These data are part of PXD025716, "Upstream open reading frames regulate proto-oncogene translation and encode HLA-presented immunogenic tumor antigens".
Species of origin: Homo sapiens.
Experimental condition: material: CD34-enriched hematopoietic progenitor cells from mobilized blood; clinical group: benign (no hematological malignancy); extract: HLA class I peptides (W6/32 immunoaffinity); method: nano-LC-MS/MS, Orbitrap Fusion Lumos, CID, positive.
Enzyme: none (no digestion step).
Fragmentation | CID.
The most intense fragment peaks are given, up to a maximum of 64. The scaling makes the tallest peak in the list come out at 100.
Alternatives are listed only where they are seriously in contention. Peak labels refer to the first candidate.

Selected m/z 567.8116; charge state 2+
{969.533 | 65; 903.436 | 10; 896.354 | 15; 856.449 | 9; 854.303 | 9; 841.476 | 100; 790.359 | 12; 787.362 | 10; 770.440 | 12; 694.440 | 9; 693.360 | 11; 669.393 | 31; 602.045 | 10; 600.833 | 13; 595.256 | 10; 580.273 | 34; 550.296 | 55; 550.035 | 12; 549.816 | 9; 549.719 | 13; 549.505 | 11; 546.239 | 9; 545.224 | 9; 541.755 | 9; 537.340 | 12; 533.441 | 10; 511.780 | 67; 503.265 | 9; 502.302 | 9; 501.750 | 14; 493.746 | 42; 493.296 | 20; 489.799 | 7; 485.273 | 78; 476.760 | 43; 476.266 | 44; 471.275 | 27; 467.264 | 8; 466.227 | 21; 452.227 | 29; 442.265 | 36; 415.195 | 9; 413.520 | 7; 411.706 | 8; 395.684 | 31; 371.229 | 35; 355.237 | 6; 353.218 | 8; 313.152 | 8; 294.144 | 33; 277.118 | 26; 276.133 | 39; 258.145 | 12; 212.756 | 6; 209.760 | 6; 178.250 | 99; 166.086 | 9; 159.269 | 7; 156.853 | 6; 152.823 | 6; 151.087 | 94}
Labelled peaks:
| m/z | ion |
|---|---|
| 166.086 | y1 +F |
| 294.144 | y2 +Q |
| 466.227 | y4 +TA |
| 580.273 | y5 +N |
| 693.360 | y6 +L |
| 258.145 | b2 +KE |
| 371.229 | b3 +L |
| 442.265 | b4 +A |
| 669.393 | b6 +LN |
| 770.440 | b7 +T |
| 841.476 | b8 +A |
| 969.533 | b9 +Q |
| 485.273 | b9++ |
| 276.133 | y2-H2O |
| 277.118 | y2-NH3 |
| 353.218 | b3-H2O |
| 537.340 | b5-H2O |
| 476.266 | b9-H2O++ |
| 476.760 | b9-NH3++ |
| 415.195 | internal NTAQ |
Top candidate: KELALNTAQF
Estimated probability: 99%
PTMs: none
Molecular formula: C51H83N13O16
Monoisotopic mass: 1133.6081 Da
Backbone bonds with an ion: 8 of 9
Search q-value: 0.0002
Organism: Homo sapiens